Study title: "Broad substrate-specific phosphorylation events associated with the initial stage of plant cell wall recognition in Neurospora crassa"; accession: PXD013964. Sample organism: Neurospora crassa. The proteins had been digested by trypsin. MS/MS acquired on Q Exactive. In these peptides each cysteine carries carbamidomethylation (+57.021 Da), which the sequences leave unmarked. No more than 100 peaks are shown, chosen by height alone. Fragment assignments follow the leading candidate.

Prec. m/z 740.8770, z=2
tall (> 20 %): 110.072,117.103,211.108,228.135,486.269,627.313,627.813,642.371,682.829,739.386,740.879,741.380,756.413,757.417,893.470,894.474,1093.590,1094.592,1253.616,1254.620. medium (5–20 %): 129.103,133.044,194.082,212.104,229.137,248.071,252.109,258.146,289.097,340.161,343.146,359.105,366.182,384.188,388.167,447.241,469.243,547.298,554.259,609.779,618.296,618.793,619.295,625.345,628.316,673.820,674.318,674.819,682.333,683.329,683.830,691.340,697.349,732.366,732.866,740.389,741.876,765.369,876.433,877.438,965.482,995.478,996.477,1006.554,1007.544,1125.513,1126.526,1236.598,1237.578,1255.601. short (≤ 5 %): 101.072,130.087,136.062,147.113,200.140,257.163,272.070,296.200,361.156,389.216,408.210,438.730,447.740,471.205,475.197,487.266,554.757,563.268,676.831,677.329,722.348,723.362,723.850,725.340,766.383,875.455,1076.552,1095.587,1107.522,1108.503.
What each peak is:
| m/z | ion |
|---|---|
| 147.113 | y1 +K |
| 389.216 | y3 +NQ |
| 486.269 | y4 +P |
| 642.371 | y5 +R |
| 756.413 | y6 +N |
| 893.470 | y7 +H |
| 447.241 | y7^2 |
| 1006.554 | y8 +L |
| 1093.590 | y9 +S |
| 547.298 | y9^2 |
| 1253.616 | y10 +C |
| 627.313 | y10^2 |
| 691.340 | y11^2 +Q |
| 228.135 | b2 +VQ |
| 388.167 | b3 +C |
| 475.197 | b4 +S |
| 725.340 | b6 +LH |
| 995.478 | b8 +NR |
| 129.103 | y1-H2O |
| 130.087 | y1-NH3 |
| 257.163 | y2-H2O |
| 258.146 | y2-NH3 |
| 469.243 | y4-NH3 |
| 625.345 | y5-NH3 |
| 876.433 | y7-NH3 |
| 438.730 | y7-NH3^2 |
| 1076.552 | y9-NH3 |
| 1236.598 | y10-NH3 |
| 618.793 | y10-NH3^2 |
| 682.333 | y11-H2O^2 |
| 682.829 | y11-NH3^2 |
| 211.108 | b2-NH3 |
| 200.140 | a2 |
| 697.349 | a6 |
| 732.366 | precursor-NH3^2 |
| 740.879 | precursor^2 |
| 212.104 | internal PN |
| 248.071 | internal CS |
| 252.109 | internal HN |
| 289.097 | internal QC |
| 340.161 | internal PNQ |
| 343.146 | internal CSL-H2O |
| 361.156 | internal CSL |
| 408.210 | internal HNR |
| 101.072 | Imm-Q |
| 110.072 | Imm-H |
| 133.044 | Imm-C(cam) |
| 229.137 | b2 isotope |
| 447.740 | y7^2 isotope |
| 619.295 | y10-NH3^2 isotope |
| 627.813 | y10^2 isotope |
| 628.316 | y10^2 2nd isotope |
| 683.329 | y11-NH3^2 isotope |
| 683.830 | y11-NH3^2 2nd isotope |
| 732.866 | precursor-NH3^2 isotope |
| 741.380 | precursor^2 isotope |
| 741.876 | precursor^2 2nd isotope |
| 757.417 | y6 isotope |
| 877.438 | y7-NH3 isotope |
| 894.474 | y7 isotope |
| 996.477 | b8 isotope |
| 1094.592 | y9 isotope |
| 1095.587 | y9 2nd isotope |
| 1254.620 | y10 isotope |
Suggested sequence: VQCSLHNRPNQK
Reliability: confident, 99%
Could also be: none found
Modified residues: only the fixed ones
Theoretical neutral mass: 1479.7365 Da
Matched intensity: 77%
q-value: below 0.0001
Species: Neurospora crassa
Precursor neutral mass: 1479.739 Da
Residues the ladder does not order: N10-Q11